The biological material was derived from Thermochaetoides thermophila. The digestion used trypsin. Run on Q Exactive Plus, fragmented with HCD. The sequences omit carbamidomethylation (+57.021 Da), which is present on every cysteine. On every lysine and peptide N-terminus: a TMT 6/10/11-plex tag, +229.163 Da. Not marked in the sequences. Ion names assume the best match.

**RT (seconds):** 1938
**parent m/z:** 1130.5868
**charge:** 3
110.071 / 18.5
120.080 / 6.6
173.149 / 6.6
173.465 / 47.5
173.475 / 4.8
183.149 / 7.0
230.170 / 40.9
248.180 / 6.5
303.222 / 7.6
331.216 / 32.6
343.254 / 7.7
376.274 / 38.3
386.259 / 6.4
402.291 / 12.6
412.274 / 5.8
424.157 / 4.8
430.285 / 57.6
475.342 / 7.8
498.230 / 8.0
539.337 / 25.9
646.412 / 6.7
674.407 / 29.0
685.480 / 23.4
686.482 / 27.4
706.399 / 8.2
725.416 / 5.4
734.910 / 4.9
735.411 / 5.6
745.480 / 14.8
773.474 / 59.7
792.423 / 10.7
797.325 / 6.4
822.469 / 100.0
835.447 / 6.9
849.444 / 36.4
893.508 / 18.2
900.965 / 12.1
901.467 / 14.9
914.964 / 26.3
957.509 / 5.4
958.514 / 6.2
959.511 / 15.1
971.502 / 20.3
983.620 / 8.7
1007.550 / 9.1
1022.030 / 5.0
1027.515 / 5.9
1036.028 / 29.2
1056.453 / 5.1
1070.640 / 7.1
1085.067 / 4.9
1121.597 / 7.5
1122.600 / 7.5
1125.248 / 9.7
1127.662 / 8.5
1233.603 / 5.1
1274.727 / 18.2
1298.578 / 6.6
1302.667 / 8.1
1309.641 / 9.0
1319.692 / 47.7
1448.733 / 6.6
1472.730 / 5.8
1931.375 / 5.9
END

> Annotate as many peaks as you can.
376.274 y1 +K, 539.337 y2 +Y, 725.416 y3 +W, 822.469 y4 +P, 893.508 y5 +A, 1007.550 y6 +N, 1121.597 y7 +N, 1319.692 y9 +PT, 1448.733 y10 +E, 331.216 b1 +T, 430.285 b2 +V, 674.407 b4 +PF, 773.474 b5 +V, 1070.640 b8 +PIS, 1127.662 b9 +G, 1274.727 b10 +F, 706.399 b11²⁺ +H, 734.910 b12²⁺ +G, 792.423 b13²⁺ +D, 849.444 b14²⁺ +N, 914.964 b15²⁺ +M, 971.502 b16²⁺ +L, 1036.028 b17²⁺ +E, 1302.667 y9-NH3, 412.274 b2-H2O, 1027.515 b17-NH3²⁺, 303.222 a1, 402.291 a2, 646.412 a4, 745.480 a5, 424.157 int. HGDN, 498.230 int. PTNNA, 110.071 Imm-H, 120.080 Imm-F, 230.170 whole tag, 735.411 b12²⁺ 13C, 1122.600 y7 13C

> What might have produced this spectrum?
TVPFVPISGFHGDNMLEPTNNAPWYK (prob. 0.99)

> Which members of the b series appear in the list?
b1, b2, b4, b5, b8, b9, b10, b11, b12, b13, b14, b15, b16 and b17.

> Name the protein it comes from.
Elongation factor 1-alpha (CTHT_0012210, G0S136, Chaetomium thermophilum), residues 186 to 211.

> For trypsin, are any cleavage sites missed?
It has none.